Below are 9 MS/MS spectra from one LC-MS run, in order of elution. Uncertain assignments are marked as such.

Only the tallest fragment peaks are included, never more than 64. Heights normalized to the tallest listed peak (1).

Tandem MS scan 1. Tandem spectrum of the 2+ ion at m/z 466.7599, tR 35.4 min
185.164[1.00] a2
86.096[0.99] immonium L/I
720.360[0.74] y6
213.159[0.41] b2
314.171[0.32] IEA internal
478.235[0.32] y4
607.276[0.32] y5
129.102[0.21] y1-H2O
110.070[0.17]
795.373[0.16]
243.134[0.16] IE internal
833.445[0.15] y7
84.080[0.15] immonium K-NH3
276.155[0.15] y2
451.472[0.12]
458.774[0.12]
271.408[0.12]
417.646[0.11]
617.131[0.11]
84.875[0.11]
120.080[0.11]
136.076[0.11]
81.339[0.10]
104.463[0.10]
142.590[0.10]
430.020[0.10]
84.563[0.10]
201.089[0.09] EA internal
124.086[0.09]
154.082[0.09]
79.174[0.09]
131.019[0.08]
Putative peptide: VLIEAMEK (secure, 99%)
PTMs: none
Formula: C41H73N9O13S
Bonds covered: 5 of 7
Precursor neutral mass: 931.505 Da

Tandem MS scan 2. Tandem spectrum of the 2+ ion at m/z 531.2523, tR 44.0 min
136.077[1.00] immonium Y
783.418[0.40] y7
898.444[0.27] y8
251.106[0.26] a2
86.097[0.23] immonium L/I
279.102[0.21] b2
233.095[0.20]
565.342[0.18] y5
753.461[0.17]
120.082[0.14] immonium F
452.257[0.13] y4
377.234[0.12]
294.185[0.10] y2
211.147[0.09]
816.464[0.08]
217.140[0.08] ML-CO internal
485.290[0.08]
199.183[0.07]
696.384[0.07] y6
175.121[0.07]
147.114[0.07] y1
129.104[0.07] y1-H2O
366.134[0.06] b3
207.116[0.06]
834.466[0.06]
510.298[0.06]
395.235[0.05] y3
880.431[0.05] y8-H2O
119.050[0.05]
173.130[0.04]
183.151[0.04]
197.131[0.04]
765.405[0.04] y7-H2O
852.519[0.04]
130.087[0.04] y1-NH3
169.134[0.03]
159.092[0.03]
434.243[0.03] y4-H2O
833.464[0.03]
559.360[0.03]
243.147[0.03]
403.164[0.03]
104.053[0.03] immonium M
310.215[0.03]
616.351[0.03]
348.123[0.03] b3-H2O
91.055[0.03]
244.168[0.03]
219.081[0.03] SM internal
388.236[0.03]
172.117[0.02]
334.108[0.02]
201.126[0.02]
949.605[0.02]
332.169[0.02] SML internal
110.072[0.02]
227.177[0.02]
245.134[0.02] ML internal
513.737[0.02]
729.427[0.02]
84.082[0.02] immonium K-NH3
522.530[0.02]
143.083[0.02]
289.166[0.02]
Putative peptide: YDSMLGTFK (secure, 99%)
PTMs: none
Formula: C48H72N10O15S
Bonds covered: 8 of 8
Precursor neutral mass: 1060.490 Da

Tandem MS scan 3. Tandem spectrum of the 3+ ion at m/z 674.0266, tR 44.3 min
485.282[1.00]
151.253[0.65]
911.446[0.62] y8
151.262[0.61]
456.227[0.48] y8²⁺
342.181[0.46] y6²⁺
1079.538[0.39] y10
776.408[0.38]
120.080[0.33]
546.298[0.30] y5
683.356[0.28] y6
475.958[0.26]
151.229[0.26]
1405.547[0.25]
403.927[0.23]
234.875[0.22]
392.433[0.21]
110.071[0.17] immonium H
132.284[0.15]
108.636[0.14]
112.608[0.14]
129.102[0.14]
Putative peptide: KPLSISDLSPAPMHGSNLR (uncertain, 60%)
Precursor neutral mass: 2019.058 Da

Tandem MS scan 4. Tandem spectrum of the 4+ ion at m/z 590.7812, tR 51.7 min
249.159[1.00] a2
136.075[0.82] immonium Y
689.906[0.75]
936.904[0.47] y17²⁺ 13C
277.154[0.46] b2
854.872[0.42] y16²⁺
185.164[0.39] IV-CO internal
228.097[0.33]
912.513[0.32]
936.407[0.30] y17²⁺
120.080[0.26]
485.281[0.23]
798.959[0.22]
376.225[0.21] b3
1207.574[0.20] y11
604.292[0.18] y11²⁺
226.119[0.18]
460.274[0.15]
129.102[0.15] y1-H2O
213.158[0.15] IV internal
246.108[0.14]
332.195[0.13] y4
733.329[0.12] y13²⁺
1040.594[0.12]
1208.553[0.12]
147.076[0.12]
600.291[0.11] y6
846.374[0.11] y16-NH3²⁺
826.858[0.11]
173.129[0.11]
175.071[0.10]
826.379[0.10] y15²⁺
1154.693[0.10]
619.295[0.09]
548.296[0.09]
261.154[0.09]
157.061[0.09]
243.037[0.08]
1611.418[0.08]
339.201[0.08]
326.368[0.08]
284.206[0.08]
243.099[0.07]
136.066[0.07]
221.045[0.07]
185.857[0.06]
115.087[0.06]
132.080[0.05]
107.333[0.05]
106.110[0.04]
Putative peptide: YIVIYGGEEEPHELMHMGAGK (probable, 90%)
PTMs: none
Formula: C105H158N26O32S2
Bonds covered: 9 of 20
Precursor neutral mass: 2359.096 Da

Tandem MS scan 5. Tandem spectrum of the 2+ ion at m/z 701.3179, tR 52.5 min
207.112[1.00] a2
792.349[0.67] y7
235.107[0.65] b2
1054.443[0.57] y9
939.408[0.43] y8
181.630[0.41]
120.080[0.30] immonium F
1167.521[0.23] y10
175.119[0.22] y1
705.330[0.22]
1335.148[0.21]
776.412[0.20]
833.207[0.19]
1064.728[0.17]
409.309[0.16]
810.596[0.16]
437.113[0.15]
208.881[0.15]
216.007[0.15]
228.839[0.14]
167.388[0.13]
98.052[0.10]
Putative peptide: SFLDFSTQDEGR (probable, 90%)
PTMs: none
Formula: C60H88N16O23
Bonds covered: 5 of 11
Precursor neutral mass: 1400.621 Da

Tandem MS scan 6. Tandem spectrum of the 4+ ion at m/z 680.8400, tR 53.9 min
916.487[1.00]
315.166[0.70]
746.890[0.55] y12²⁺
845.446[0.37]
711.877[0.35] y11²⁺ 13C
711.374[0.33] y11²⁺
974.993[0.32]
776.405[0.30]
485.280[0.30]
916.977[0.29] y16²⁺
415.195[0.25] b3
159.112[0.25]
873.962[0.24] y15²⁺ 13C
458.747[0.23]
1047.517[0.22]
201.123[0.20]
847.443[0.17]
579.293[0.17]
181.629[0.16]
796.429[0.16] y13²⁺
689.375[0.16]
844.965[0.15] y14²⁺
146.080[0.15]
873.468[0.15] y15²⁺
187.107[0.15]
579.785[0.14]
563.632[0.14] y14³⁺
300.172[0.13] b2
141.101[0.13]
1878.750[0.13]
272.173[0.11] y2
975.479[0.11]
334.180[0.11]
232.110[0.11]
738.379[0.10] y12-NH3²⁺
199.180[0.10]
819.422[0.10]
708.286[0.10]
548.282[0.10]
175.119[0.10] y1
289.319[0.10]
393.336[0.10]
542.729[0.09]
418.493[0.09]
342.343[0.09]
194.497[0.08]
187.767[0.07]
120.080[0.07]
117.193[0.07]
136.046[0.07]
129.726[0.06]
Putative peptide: LWDINMDSGPVASYQVHEHLRPR (probable, 90%)
PTMs: none
Formula: C120H182N36O35S
Bonds covered: 10 of 22
Precursor neutral mass: 2719.331 Da

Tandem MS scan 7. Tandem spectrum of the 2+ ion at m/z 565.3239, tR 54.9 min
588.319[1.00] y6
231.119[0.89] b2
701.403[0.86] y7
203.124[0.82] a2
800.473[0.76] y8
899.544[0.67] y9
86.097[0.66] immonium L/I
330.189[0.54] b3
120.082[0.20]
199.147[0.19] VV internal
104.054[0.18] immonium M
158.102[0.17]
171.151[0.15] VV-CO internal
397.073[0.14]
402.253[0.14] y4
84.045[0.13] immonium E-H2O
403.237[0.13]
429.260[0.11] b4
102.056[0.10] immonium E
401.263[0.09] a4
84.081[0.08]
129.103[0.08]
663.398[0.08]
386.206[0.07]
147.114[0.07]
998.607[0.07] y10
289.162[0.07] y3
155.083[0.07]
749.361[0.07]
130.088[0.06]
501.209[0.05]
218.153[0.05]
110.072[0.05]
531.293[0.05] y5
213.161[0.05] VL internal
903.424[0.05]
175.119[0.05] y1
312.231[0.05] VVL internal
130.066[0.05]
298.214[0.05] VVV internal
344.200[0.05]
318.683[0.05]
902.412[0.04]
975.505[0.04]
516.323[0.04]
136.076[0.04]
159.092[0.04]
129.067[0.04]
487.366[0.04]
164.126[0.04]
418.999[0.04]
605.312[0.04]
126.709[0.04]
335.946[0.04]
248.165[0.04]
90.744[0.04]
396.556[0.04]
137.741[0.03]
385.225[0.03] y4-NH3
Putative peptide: MVVVLGELGGR (secure, 99%)
PTMs: none
Formula: C49H88N14O14S
Bonds covered: 9 of 10
Precursor neutral mass: 1128.633 Da

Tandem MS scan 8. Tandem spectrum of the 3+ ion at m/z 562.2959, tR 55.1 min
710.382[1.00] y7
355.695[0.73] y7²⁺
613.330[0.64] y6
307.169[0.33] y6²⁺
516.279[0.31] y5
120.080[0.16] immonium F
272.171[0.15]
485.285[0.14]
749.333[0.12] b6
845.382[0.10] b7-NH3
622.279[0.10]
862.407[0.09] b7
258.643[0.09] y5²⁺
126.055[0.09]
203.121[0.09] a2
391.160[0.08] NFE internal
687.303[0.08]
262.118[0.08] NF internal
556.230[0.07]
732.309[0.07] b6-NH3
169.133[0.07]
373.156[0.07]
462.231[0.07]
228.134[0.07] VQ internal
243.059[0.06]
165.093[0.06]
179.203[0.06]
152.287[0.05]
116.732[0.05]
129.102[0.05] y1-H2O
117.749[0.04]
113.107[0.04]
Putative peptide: MVQNFELLPPPGQSK (probable, 90%)
PTMs: none
Formula: C76H121N19O22S
Bonds covered: 5 of 14
Precursor neutral mass: 1683.866 Da

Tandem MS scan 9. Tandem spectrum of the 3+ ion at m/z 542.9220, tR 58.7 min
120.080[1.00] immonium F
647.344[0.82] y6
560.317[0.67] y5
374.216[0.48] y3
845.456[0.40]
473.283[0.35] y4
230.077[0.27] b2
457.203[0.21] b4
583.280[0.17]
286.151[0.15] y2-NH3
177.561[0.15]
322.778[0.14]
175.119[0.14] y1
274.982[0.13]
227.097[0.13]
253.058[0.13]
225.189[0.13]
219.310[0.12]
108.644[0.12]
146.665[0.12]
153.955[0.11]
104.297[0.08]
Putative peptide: NDNLFDNFSSVAQR (secure, 99%)
PTMs: none
Formula: C69H103N21O25
Bonds covered: 7 of 13
Precursor neutral mass: 1625.744 Da

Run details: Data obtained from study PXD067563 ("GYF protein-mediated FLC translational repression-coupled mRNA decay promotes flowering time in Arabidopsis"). Biological source: Arabidopsis thaliana. The sample: material: seedlings; time: 1 week old; genotype: gyf-1 complemented with pGYF1-GYF1-GFP; treatment: GFP-Trap pull-down; extract: GFP-Trap immunoprecipitate, on-bead digest. Digestion of the proteins employed trypsin. Which instrument and fragmentation? Orbitrap Eclipse and HCD.